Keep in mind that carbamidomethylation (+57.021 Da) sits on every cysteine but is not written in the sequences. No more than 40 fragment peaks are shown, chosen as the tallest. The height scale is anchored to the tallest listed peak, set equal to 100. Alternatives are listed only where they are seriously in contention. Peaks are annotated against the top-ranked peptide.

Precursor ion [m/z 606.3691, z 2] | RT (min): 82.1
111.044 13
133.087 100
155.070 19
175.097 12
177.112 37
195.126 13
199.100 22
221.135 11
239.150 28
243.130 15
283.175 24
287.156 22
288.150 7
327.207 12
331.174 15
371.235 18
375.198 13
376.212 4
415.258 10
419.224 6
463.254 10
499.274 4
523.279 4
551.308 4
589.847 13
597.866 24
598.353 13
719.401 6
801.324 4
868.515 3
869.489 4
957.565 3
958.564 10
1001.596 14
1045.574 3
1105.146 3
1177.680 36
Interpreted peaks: none
Candidate peptides: no peptide assigned

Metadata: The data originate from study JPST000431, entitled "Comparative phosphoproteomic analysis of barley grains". Sample conditions: organism: Hordeum vulgare; material: seed embryo; extract: phosphopeptide enrichment (HAMMOC). Proteins were subjected to digestion with trypsin. For these measurements the instrument was TripleTOF 5600.